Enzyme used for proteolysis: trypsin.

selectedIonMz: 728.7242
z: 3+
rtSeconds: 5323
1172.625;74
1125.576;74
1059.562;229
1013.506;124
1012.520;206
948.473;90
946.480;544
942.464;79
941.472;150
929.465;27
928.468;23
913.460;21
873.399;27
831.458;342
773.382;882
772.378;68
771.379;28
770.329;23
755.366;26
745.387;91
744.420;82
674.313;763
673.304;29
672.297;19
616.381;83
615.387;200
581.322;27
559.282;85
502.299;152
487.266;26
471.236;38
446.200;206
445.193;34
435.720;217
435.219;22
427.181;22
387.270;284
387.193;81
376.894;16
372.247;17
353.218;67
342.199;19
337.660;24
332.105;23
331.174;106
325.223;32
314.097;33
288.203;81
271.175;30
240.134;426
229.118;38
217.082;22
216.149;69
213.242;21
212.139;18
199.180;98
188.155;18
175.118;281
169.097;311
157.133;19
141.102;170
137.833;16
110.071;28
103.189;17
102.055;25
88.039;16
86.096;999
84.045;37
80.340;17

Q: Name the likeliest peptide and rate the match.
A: [+144.1021]-AN[+0.9840]DIDVPAALIDSEIDVLR
Match probability: 99%
Other candidates: none found

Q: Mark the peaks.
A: 84.045 is immonium E-H2O, 86.096 is immonium L/I, 88.039 is immonium D, 102.055 is immonium E, 141.102 is int PA-CO, 169.097 is int PA, 175.118 is y1, 188.155 is a1, 216.149 is b1, 217.082 is int SE, 229.118 is int DI, 240.134 is int PAA, 271.175 is y2-NH3, 288.203 is y2, 331.174 is b2, 353.218 is int PAAL, 387.270 is y3, 445.193 is int IDSE, 446.200 is b3, 502.299 is y4, 559.282 is b4, 615.387 is y5, 674.313 is b5, 744.420 is y6, 745.387 is a6, 755.366 is b6-H2O, 773.382 is b6, 831.458 is y7, 928.468 is y8-H2O, 929.465 is y8-NH3, 941.472 is b8, 946.480 is y8, 1012.520 is b9, 1059.562 is y9, 1125.576 is b10

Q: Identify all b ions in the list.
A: b1, b2, b3, b4, b5, b6, b8, b9 and b10.

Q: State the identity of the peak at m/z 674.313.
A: m/z 674.313 represents b5, namely the first 5 residues (ANDID), charge 1+.

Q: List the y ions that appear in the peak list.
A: y1, y2, y3, y4, y5, y6, y7, y8 and y9.